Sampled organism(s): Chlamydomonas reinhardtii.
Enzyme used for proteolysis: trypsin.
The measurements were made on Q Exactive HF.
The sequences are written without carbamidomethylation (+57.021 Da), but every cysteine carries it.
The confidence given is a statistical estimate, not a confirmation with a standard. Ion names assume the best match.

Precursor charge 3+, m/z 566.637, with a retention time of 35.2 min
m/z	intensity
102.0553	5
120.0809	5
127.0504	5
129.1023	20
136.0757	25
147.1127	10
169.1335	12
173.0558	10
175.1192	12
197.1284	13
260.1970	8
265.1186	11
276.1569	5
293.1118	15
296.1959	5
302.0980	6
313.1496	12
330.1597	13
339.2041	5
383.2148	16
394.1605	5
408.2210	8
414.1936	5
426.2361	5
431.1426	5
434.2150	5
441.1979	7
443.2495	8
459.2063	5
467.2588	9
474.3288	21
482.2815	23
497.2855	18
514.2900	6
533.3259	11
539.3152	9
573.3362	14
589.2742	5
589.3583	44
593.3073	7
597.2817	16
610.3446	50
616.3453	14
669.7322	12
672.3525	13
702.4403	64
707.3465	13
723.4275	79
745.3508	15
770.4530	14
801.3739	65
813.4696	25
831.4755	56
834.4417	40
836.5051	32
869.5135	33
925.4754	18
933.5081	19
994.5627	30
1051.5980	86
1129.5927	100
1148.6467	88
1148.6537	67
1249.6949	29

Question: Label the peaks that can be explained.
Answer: 175.1192 y1 +R; 383.2148 y3 +AH; 482.2815 y4 +V; 610.3446 y5 +Q; 723.4275 y6 +L; 836.5051 y7 +I; 994.5627 y9 +GT; 1051.5980 y10 +G; 1148.6537 y11 +P; 1249.6949 y12 +T; 593.3073 y5-NH3; 616.3453 y12-H2O^2+; 129.1023 a2; 313.1496 int. TPGG; 394.1605 int. YET; 426.2361 int. PGGTI; 539.3152 int. PGGTIL; 102.0553 immonium E; 136.0757 immonium Y

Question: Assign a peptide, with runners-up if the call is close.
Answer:
- GVYETPGGTILQVAHR: 99%
Likely also present: GDEELDTLIK [z=2] - 147.1127 y1; 173.0558 b2; 260.1970 y2; 302.0980 b3; 431.1426 b4; 474.3288 y4; 589.3583 y5; 702.4403 y6; 831.4755 y7